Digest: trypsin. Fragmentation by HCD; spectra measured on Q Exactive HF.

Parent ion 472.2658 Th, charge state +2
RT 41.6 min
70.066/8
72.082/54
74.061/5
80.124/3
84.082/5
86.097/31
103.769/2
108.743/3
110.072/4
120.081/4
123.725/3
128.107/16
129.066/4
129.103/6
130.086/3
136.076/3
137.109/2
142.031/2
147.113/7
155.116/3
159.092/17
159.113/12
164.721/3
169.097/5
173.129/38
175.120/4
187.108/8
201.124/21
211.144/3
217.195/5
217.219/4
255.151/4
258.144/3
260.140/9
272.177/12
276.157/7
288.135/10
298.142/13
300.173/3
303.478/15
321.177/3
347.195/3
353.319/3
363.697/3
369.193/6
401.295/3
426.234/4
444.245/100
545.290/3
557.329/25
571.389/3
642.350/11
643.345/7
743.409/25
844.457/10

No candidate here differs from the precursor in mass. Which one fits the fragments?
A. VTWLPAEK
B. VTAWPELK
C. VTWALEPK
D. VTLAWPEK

The answer is A.

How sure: 99%
Assignments: P immonium (70.066) | V immonium (72.082) | T immonium (74.061) | K-NH3 immonium (84.082) | L/I immonium (86.097) | y1-H2O (129.103) | y1-NH3 (130.086) | y1 (147.113) | W immonium (159.092) | int(PA) (169.097) | a2 (173.129) | b2 (201.124) | int(LP) (211.144) | y2-H2O (258.144) | int(TW-CO) (260.140) | int(WL-CO) (272.177) | y2 (276.157) | int(TW) (288.135) | int(PAE) (298.142) | int(WL) (300.173) | y3 (347.195) | y6-NH3++ (363.697) | b3-H2O (369.193) | y4-H2O (426.234) | y4 (444.245) | y5 (557.329) | y6 (743.409) | y7 (844.457)